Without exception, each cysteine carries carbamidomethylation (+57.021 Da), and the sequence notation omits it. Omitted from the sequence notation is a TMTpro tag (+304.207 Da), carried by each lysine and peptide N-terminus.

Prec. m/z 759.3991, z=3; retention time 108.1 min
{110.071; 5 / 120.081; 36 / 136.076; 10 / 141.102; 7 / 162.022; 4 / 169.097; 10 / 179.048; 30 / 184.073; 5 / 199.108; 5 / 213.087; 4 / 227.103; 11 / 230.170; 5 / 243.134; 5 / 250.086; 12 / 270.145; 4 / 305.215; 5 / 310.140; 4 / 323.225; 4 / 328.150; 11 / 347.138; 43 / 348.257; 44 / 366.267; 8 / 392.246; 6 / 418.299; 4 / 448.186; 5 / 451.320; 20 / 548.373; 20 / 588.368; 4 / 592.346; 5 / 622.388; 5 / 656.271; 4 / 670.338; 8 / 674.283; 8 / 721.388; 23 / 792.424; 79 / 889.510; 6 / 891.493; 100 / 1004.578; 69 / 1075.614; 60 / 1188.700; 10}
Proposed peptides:
1) MGVEAVLALLEATPETPAC (prob. 99%)
Calculated mass: 2275.1764 Da
Mass error: -0.4 ppm
Explained intensity: 72%
Bond coverage: 12 of 18
Source protein: ATP-dependent 6-phosphofructokinase, platelet type (Pfkp, P47860)
Taxon: Rattus norvegicus
Measured neutral mass: 2275.175 Da
Cleavage: one end was not made by the enzyme
Annotated peaks: 179.048 [y1]; 250.086 [y2]; 347.138 [y3]; 448.186 [y4]; 674.283 [y6]; 592.346 [b3]; 721.388 [b4]; 792.424 [b5]; 891.493 [b6]; 1004.578 [b7]; 1075.614 [b8]; 1188.700 [b9]; 656.271 [y6-H2O]; 141.102 [internal PA-CO]; 169.097 [internal PA]; 199.108 [internal TP]; 227.103 [internal PE]; 243.134 [internal LE]; 270.145 [internal ATP]; 310.140 [internal TPE-H2O]; 328.150 [internal TPE]; 305.215 [tag ion]

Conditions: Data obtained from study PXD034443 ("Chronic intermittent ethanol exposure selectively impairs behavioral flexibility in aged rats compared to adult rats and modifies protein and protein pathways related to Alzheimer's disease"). Sample species: Rattus norvegicus. Experimental condition: material: hippocampus; time: aged (70 weeks old at start); tmt mix: ethanol gavage and water gavage rats; fraction: 10. Peptides were generated by digestion with trypsin. The instrument was Q Exactive HF.